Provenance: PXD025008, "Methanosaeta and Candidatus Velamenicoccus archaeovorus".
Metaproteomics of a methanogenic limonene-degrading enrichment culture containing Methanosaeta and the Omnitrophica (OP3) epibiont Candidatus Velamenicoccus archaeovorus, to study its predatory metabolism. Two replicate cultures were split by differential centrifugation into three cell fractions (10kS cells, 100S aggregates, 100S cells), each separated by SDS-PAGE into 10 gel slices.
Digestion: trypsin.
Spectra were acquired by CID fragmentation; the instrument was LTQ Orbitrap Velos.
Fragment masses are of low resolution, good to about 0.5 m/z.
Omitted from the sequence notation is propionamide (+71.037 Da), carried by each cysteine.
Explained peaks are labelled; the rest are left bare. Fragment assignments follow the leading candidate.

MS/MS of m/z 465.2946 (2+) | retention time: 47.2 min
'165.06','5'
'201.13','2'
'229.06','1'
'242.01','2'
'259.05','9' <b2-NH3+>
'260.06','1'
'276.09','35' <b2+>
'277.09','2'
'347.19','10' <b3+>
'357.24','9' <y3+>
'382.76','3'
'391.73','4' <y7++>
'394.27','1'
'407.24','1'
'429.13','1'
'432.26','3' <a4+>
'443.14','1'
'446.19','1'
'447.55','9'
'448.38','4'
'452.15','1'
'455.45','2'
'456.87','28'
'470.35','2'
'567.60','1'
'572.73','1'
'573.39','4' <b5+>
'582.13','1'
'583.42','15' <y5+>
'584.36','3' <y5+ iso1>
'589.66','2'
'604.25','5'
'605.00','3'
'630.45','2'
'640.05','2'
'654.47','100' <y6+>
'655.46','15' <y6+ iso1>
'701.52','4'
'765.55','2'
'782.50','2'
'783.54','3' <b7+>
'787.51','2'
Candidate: FQAILPIK (very strong, 99%)
Molecular formula: C46H76N10O10
Precursor mass error: +0.1 ppm
Intensity explained: 69%
Cleavages seen: 5 of 7
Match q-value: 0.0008
Observed mass: 928.575 Da